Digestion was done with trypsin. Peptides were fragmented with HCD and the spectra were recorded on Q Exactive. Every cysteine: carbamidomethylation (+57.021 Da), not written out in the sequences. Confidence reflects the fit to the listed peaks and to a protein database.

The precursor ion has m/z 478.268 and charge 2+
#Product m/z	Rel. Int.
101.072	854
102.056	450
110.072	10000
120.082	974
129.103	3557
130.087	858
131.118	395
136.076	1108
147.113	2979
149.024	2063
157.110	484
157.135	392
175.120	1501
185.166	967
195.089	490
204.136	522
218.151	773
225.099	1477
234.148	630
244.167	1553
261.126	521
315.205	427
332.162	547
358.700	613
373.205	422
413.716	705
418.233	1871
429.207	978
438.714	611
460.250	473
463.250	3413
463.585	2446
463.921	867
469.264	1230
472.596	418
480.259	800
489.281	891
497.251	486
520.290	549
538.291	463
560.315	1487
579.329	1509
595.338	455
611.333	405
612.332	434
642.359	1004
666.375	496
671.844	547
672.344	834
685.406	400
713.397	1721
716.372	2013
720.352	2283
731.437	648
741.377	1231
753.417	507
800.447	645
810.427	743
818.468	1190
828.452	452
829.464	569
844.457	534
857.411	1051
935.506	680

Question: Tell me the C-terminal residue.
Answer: K, lysine.

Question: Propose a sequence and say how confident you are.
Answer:
- HSVTLPSSK	near certain, 99%

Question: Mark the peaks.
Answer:
147.113 y1+
234.148 y2+
418.233 y4+
731.437 y7+
818.468 y8+
225.099 b2+
129.103 y1-H2O+
130.087 y1-NH3+
800.447 y8-H2O+
520.290 b5-H2O+
469.264 parent-H2O++
110.072 imm(H)

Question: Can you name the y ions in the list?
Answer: y1, y2, y4, y7 and y8.

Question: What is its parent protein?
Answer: mRNA decay activator protein ZFP36L1 (ZFP36L1, Q07352), residues 53 to 61.

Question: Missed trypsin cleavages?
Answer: Zero.

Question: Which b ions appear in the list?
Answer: b2.